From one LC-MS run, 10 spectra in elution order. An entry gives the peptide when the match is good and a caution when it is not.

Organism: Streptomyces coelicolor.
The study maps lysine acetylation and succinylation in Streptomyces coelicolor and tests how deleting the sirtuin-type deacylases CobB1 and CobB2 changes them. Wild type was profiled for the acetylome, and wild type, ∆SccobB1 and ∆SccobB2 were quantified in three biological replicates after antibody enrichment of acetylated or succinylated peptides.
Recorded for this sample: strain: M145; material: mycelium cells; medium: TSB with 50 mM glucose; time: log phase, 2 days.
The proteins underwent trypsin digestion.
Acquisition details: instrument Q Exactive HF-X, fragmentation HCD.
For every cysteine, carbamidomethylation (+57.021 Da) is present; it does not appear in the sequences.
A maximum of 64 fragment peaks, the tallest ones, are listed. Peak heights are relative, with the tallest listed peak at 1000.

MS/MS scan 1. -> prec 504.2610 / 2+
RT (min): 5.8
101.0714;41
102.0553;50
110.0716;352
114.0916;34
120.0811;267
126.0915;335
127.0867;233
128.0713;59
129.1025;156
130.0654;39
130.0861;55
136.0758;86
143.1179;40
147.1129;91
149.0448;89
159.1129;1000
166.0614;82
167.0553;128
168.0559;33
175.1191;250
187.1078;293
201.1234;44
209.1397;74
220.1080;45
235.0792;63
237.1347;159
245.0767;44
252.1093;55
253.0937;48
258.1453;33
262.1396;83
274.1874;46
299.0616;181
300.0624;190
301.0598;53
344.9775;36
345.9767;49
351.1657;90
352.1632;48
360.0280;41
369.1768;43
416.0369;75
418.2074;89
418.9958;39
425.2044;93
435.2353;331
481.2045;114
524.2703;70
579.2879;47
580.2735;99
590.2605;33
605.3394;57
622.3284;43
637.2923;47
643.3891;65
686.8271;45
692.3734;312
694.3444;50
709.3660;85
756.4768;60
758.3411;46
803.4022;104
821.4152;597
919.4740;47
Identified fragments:
102.0553	E immonium
126.0915	K(ac)-17 immonium
136.0758	Y immonium
143.1179	K(ac) immonium
159.1129	a2
175.1191	y1
187.1078	b2
258.1453	internal-SK[Acetyl]
418.2074	y3-17
435.2353	y3
605.3394	y4
692.3734	y5
803.4022	y6-18
821.4152	y6
Suggested sequence: SVESK[Acetyl]PYR
Confidence in the match: 0.90
Mods: acetylation on K5
Formula: C44H70N12O15
Monoisotopic mass: 1006.5084 Da
Share of listed intensity explained: 47%
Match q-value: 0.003

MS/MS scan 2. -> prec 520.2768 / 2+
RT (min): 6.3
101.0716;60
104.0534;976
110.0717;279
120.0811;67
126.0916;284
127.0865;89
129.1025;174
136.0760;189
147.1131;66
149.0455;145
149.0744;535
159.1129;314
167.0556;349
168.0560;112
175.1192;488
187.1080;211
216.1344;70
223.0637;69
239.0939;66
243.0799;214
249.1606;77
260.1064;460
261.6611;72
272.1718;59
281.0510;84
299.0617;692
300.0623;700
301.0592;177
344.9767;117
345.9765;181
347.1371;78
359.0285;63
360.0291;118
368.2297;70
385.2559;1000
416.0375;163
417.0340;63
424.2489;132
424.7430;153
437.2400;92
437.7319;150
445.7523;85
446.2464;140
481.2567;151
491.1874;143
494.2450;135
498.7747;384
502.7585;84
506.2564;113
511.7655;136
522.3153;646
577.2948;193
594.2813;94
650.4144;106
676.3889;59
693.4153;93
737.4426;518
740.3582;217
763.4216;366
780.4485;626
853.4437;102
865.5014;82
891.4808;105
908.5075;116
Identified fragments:
129.1025	y1-18
136.0760	Y immonium
147.1131	y1
159.1129	a2
187.1080	b2
506.2564	y6
511.7655	precursor-17^2+
577.2948	y7
740.3582	y8
853.4437	y9
Suggested sequence: SVIYASGGTGK
Confidence in the match: 0.75

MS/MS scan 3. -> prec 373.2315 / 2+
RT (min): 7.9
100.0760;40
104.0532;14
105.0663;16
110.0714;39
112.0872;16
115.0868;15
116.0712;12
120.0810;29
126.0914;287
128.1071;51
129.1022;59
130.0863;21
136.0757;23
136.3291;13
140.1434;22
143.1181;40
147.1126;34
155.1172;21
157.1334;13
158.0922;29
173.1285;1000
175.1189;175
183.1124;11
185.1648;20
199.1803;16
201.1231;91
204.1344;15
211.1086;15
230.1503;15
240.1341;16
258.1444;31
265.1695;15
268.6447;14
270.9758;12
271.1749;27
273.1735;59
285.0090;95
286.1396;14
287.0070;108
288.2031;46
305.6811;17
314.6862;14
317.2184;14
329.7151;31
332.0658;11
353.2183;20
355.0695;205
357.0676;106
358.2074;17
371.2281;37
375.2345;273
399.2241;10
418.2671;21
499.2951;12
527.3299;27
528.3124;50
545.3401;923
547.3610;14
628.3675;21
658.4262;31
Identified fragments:
112.0872	R-17 immonium
158.0922	y1-17
173.1285	a2
175.1189	y1
183.1124	b2-18
201.1231	b2
230.1503	a3
240.1341	b3-18
258.1444	b3
271.1749	y2-17
273.1735	y5^2+
288.2031	y2
329.7151	y6^2+
353.2183	b4-18
358.2074	y3-17
371.2281	b4
375.2345	y3
527.3299	y5-18
528.3124	y5-17
545.3401	y5
658.4262	y6
Suggested sequence: SLGLSLR
Confidence in the match: 0.95
Mods: none
Formula: C32H60N10O10
Monoisotopic mass: 744.4494 Da
Share of listed intensity explained: 66%
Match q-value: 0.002

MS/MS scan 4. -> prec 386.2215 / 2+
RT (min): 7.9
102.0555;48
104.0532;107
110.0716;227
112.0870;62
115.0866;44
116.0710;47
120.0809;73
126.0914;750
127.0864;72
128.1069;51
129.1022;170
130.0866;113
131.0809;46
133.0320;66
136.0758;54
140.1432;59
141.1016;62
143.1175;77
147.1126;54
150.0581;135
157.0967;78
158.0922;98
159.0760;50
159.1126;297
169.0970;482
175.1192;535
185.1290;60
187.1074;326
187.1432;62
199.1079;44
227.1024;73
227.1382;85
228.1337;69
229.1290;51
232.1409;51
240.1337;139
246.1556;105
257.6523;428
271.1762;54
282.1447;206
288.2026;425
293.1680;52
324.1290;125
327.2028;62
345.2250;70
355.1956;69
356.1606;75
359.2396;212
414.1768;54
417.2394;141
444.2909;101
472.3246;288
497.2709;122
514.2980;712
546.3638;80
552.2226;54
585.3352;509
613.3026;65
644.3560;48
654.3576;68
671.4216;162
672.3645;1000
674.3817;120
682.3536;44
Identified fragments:
102.0555	E immonium
112.0870	R-17 immonium
131.0809	internal-SA-28
158.0922	y1-17
159.0760	internal-SA
159.1126	a2
169.0970	b2-18
175.1192	y1
187.1074	b2
199.1079	internal-PE-28
227.1024	internal-PE
240.1337	b3-18
257.6523	y4^2+
271.1762	y2-17
288.2026	y2
293.1680	y5^2+
327.2028	a4
355.1956	b4
417.2394	y3
497.2709	y4-17
514.2980	y4
585.3352	y5
654.3576	y6-18
672.3645	y6
Suggested sequence: VSAPELR
Confidence in the match: 0.95
Mods: none
Formula: C33H58N10O11
Monoisotopic mass: 770.4287 Da
Share of listed intensity explained: 57%
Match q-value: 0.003

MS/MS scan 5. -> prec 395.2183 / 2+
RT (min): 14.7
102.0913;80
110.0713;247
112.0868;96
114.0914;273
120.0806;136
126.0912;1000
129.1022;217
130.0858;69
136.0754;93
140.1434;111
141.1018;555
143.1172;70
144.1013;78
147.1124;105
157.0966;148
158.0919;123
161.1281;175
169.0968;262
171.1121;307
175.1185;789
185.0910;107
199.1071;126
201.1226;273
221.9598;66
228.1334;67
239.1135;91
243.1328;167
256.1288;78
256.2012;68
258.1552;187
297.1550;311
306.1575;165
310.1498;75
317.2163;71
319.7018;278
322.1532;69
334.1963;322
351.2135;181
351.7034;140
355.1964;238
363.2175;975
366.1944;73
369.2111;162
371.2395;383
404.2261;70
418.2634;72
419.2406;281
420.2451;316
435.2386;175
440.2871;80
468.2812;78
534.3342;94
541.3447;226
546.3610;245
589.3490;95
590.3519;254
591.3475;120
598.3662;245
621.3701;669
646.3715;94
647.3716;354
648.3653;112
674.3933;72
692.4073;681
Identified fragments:
112.0868	R-17 immonium
158.0919	y1-17
175.1185	y1
201.1226	b2
258.1552	y2-64
322.1532	y2
355.1964	b4
363.2175	precursor-64^2+
371.2395	y3-64
435.2386	y3
440.2871	a5
468.2812	b5
Suggested sequence: ISGPLM[Oxidation]R
Confidence in the match: 0.30

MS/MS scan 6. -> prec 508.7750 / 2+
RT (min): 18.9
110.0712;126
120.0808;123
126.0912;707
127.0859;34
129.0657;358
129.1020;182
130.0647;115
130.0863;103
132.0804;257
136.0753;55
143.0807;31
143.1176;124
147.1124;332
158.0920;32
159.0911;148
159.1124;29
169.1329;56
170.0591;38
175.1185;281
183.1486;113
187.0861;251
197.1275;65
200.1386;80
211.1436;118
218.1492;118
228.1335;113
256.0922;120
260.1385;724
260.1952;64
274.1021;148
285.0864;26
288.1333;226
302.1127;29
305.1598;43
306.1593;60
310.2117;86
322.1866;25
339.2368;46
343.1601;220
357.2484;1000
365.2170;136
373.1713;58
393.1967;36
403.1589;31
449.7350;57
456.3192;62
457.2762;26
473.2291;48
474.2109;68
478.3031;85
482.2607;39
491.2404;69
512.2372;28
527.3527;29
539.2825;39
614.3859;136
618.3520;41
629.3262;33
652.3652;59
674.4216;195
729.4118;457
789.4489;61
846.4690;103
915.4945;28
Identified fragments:
129.1020	y1-18
130.0863	y1-17
147.1124	y1
159.0911	W immonium
169.1329	internal-VP-28
183.1486	internal-PL-28
197.1275	internal-VP
211.1436	internal-PL
256.0922	internal-DSA-18
260.1385	a2
260.1952	y2
274.1021	internal-DSA
288.1333	b2
302.1127	internal-WD
310.2117	internal-VPL
339.2368	y3-18
357.2484	y3
373.1713	internal-DSAV
403.1589	b3
449.7350	y8-17^2+
456.3192	y4
527.3527	y5
614.3859	y6
729.4118	y7
915.4945	y8
Suggested sequence: TWDSAVPLK
Confidence in the match: 0.99
Mods: none
Formula: C47H73N11O14
Monoisotopic mass: 1015.5338 Da
Share of listed intensity explained: 51%
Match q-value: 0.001

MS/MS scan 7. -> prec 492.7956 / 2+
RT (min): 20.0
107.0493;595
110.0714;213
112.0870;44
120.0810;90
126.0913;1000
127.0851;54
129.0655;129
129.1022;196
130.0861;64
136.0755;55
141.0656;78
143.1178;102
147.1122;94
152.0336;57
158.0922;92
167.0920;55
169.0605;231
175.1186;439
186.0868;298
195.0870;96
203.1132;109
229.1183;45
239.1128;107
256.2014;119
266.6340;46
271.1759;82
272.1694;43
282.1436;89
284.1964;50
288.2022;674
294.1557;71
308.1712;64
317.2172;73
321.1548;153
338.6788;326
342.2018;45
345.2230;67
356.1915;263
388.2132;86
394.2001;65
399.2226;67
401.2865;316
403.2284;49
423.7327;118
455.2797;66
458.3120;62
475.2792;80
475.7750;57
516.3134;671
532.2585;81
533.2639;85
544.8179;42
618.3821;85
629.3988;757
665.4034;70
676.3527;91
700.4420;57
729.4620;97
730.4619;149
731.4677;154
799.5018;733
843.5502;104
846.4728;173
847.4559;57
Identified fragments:
112.0870	R-17 immonium
126.0913	K(ac)-17 immonium
143.1178	K(ac) immonium
158.0922	a2
169.0605	b2-17
175.1186	y1
186.0868	b2
229.1183	internal-ID
256.2014	internal-K[Acetyl]I-28
271.1759	y2-17
284.1964	internal-K[Acetyl]I
288.2022	y2
342.2018	internal-IDI
356.1915	b3
399.2226	internal-K[Acetyl]ID
401.2865	y3
455.2797	y7-18^2+
516.3134	y4
629.3988	y5
799.5018	y6
Suggested sequence: GQK[Acetyl]IDILR
Confidence in the match: 0.95
Mods: acetylation on K3
Formula: C43H77N13O13
Monoisotopic mass: 983.5764 Da
Share of listed intensity explained: 57%
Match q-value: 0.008

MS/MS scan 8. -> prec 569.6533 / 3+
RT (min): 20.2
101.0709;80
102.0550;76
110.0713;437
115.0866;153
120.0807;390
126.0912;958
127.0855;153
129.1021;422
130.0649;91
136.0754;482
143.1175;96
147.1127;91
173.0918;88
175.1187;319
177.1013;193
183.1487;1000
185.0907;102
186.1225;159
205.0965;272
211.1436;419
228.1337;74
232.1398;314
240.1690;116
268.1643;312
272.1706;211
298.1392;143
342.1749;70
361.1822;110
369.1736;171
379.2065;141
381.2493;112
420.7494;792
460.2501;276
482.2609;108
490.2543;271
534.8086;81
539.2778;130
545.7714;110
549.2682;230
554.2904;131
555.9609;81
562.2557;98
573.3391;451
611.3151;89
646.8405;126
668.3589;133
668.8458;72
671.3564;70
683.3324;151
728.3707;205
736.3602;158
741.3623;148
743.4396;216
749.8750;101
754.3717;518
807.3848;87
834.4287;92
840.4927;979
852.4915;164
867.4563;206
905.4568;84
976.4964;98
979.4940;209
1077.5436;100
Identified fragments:
102.0550	E immonium
126.0912	K(ac)-17 immonium
143.1175	K(ac) immonium
173.0918	a2
175.1187	y1
185.0907	b4-17^2+
232.1398	y2
298.1392	b6-17^2+
342.1749	b7^2+
361.1822	y3
369.1736	b4-17
381.2493	internal-LPK[Acetyl]
420.7494	y7^2+
460.2501	y4
482.2609	internal-PEAAL
573.3391	y5
683.3324	b7
736.3602	b8-18
743.4396	y6
754.3717	b8
840.4927	y7
867.4563	b9
Suggested sequence: AEGKPEAALPK[Acetyl]IVEGR
Confidence in the match: 0.99
Mods: acetylation on K11
Formula: C75H127N21O24
Monoisotopic mass: 1705.9363 Da
Share of listed intensity explained: 44%
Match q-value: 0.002

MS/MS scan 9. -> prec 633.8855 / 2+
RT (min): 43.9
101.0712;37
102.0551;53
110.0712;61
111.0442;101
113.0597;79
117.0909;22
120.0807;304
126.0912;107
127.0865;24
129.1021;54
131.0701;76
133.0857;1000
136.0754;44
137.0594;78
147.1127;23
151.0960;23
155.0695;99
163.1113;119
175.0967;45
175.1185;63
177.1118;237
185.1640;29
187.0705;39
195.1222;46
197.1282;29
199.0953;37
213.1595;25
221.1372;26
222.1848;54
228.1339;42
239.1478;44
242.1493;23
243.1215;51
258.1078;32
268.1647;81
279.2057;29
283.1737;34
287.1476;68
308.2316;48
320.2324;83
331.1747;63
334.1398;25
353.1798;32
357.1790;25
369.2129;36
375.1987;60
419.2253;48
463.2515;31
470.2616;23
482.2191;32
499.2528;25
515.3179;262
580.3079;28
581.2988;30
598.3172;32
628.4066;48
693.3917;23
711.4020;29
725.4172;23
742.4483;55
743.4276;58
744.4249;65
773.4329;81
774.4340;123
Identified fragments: none made
Suggested sequence: not identified

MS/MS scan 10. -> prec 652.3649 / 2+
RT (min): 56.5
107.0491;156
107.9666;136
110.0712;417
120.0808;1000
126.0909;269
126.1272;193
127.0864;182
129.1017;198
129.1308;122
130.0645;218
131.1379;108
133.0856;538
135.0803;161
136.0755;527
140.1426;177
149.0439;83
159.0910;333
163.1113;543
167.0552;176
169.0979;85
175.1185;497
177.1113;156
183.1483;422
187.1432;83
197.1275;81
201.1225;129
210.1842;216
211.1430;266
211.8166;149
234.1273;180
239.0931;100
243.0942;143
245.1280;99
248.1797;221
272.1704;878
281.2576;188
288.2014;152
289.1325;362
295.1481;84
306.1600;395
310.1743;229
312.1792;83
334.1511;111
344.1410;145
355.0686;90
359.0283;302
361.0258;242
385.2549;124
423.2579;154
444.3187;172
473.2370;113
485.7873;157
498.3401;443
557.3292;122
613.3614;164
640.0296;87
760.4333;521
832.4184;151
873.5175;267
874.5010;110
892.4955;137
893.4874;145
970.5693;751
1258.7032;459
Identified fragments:
120.0808	F immonium
159.0910	W immonium
175.1185	y1
288.2014	y2
306.1600	a2
334.1511	b2
385.2549	y3
473.2370	internal-PLFD
485.7873	y8^2+
498.3401	y4
613.3614	y5
760.4333	y6
873.5175	y7
970.5693	y8
Suggested sequence: WFPLFDLPLR
Confidence in the match: 0.99
Mods: none
Formula: C67H94N14O13
Monoisotopic mass: 1302.7125 Da
Share of listed intensity explained: 32%
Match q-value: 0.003